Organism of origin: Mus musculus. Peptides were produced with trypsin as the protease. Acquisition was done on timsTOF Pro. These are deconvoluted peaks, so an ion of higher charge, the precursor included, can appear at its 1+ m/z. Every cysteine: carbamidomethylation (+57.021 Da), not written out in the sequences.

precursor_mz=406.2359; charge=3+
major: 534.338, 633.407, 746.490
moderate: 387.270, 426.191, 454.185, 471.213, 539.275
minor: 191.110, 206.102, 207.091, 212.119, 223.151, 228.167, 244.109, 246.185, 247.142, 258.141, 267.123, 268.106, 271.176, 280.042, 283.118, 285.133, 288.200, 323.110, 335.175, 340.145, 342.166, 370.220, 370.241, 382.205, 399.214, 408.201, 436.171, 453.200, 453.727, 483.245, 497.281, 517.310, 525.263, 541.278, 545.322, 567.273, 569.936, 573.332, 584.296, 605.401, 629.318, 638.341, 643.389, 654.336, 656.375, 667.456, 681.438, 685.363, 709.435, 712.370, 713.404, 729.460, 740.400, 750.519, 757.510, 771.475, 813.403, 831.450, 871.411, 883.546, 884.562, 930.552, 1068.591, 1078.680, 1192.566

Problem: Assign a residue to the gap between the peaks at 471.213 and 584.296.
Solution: The spacing comes out at 113.083. That corresponds to leucine or isoleucine (L/I), residue mass 113.084.

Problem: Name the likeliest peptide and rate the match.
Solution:
- WFHIVFVLR | very high, 99%

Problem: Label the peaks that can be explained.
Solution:
int VF: 247.142
y2-NH3: 271.176
int FH: 285.133
y2: 288.200
y3-NH3: 370.241
y3: 387.270
b3-H2O: 453.200
b3: 471.213
y4-NH3: 517.310
y4: 534.338
b4: 584.296
y5: 633.407
y6-NH3: 729.460
y6: 746.490
y7: 883.546